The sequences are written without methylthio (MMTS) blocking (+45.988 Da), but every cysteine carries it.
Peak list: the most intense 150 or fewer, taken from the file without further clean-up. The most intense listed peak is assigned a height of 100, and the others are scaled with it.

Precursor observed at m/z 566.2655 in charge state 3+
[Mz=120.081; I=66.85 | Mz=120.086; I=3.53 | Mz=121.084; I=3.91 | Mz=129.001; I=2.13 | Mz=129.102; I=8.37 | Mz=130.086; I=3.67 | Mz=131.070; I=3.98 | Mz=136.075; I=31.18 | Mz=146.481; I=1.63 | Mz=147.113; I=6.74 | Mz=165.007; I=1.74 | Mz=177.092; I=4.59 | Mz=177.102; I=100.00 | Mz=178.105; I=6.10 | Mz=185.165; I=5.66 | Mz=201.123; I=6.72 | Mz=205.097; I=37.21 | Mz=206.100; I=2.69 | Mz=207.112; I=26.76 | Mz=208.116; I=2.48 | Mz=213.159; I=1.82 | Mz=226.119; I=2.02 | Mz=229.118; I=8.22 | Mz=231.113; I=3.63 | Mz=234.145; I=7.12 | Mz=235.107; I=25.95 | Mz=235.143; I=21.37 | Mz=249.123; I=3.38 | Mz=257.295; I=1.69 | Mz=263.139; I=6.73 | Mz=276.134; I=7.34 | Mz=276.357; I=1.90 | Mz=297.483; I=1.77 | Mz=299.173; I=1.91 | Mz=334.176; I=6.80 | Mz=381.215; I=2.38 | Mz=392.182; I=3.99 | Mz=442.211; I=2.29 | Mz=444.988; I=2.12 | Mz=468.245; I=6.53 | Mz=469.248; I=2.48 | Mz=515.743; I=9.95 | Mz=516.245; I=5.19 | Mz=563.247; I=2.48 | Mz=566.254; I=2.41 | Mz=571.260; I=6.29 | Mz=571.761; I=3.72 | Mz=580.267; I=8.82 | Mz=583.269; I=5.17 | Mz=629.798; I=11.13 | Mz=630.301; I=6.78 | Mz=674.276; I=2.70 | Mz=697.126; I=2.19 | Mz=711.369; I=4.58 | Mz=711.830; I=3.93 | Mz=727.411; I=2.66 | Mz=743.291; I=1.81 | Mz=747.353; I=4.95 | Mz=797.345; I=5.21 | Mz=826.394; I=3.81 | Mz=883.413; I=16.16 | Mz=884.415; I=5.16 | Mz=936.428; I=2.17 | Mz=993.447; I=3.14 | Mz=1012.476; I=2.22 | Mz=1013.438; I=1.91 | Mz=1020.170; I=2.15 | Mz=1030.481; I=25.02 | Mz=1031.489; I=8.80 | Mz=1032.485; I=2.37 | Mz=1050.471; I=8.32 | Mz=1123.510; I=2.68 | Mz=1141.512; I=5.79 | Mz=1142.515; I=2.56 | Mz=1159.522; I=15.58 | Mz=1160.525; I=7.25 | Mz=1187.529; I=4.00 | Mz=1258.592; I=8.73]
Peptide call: GFAYVEFGDKDSFSK (prob. 99%)
Elemental formula: C79H109N17O25
Mass error: -2.0 ppm
Share of listed intensity explained: 86%
Measured neutral mass: 1695.775 Da
Fragment assignments: 147.11 y1; 234.15 y2; 381.22 y3; 468.25 y4; 583.27 y5; 711.37 y6; 826.39 y7; 883.41 y8; 442.21 y8²⁺; 1030.48 y9; 515.74 y9²⁺; 1159.52 y10; 580.27 y10²⁺; 1258.59 y11; 629.80 y11²⁺; 205.10 b2; 276.13 b3; 129.10 y1-H2O; 130.09 y1-NH3; 1012.48 y9-H2O; 1141.51 y10-H2O; 571.26 y10-H2O²⁺; 177.10 a2; 201.12 internal VE-CO; 207.11 internal AY-CO; 229.12 internal VE; 235.11 internal AY; 235.14 internal YV-CO; 263.14 internal YV; 334.18 internal AYV; 392.18 internal YVE; 120.08 imm F; 136.08 imm Y; 121.08 imm F 13C; 178.11 a2 13C; 206.10 b2 13C; 208.12 internal AY-CO 13C; 469.25 y4 13C; 516.25 y9²⁺ 13C; 571.76 y10-H2O²⁺ 13C; 630.30 y11²⁺ 13C; 884.42 y8 13C; 1031.49 y9 13C; 1032.49 y9 13C2; 1142.52 y10-H2O 13C; 1160.53 y10 13C

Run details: Sample: Marchantia polymorpha. The digesting enzyme was trypsin. Run on Orbitrap Exploris 480, fragmented with HCD.